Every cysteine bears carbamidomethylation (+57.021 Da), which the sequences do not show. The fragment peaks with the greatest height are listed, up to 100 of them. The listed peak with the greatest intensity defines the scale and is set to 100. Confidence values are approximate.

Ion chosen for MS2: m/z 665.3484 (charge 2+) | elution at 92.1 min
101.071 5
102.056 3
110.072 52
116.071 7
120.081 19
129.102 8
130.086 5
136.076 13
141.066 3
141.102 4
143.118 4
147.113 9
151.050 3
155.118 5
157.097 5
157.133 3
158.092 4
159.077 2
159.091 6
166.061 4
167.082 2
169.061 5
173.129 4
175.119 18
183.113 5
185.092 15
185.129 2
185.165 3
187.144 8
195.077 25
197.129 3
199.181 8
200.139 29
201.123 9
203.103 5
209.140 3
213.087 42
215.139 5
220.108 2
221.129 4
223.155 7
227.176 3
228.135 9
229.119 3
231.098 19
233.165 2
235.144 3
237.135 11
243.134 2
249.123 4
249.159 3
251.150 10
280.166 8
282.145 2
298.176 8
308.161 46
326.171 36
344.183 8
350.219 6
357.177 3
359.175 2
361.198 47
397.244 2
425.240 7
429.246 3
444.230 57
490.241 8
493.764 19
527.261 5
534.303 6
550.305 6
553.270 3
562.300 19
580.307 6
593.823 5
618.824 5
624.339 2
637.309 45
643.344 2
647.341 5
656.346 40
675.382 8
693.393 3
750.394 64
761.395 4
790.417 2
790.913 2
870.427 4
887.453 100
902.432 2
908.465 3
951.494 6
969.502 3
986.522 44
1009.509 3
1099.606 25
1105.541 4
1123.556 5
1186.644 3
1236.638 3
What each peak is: 175.119 y1 +R | 361.198 y2 +W | 490.241 y3 +E | 637.309 y4 +F | 750.394 y5 +L | 887.453 y6 +H | 444.230 y6 2+ | 986.522 y7 +V | 493.764 y7 2+ | 1099.606 y8 +I | 550.305 y8 2+ | 1186.644 y9 +S | 593.823 y9 2+ | 231.098 b2 +(ac)-TS | 344.183 b3 +I | 580.307 b5 +VH | 693.393 b6 +L | 969.502 b8 +FE | 158.092 y1-NH3 | 870.427 y6-NH3 | 213.087 b2-H2O | 326.171 b3-H2O | 425.240 b4-H2O | 562.300 b5-H2O | 675.382 b6-H2O | 951.494 b8-H2O | 116.071 a1 | 203.103 a2 | 656.346 precursor-H2O 2+ | 173.129 SI-CO internal | 183.113 SI-H2O internal | 201.123 SI internal | 209.140 VH-CO internal | 223.155 HL-CO internal | 237.135 VH internal | 251.150 HL internal | 350.219 IVH internal | 527.261 HLFE internal | 102.056 E immonium | 110.072 H immonium | 120.081 F immonium | 159.091 W immonium
Peptide matches:
1) (ac)-TSIVHLFEWR (0.99)
PTMs: acetylation on the N-terminus
Calculated mass: 1328.6877 Da
Precursor error: -4.1 ppm
Residues whose order the peaks leave open: none

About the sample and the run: Sample origin: Homo sapiens. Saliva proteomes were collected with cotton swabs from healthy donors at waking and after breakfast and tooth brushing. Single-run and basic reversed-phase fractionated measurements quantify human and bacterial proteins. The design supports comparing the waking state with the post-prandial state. Conditions of this sample: material: saliva; clinical group: healthy; fraction: 7. Protein cleavage by trypsin. Fragmentation mode: HCD.